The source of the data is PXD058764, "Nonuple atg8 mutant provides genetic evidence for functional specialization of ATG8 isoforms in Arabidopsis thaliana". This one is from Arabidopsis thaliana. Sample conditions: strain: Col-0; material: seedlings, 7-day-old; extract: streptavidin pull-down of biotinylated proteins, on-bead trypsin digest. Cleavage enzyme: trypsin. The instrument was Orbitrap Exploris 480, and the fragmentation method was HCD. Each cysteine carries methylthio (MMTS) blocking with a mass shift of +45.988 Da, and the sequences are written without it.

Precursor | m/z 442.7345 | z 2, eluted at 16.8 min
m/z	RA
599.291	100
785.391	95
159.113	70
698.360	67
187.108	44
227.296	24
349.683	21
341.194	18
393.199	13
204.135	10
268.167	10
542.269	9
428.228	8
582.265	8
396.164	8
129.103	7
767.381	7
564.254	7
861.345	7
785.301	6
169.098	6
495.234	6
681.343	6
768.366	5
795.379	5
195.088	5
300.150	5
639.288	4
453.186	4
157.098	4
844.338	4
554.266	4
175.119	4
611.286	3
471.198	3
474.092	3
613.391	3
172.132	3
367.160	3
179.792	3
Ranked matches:
1) VSVGNSHGK	99%
PTMs: none
Chemical formula: C36H61N13O13
Calculated monoisotopic mass: 883.4512 Da
Precursor neutral mass: 883.454 Da
Order not fixed by the main ion series: G8-K9
Fragment matches:
599.291 → y6
785.391 → y8
159.113 → a2
698.360 → y7
187.108 → b2
349.683 → y7^2
341.194 → y3
393.199 → y8^2
204.135 → y2
268.167 → b3-H2O
542.269 → y5
428.228 → y4
582.265 → y6-NH3
396.164 → int(GNSH)
129.103 → y1-H2O
767.381 → y8-H2O
169.098 → b2-H2O
768.366 → y8-NH3
195.088 → int(HG)
300.150 → y6^2
157.098 → int(VG)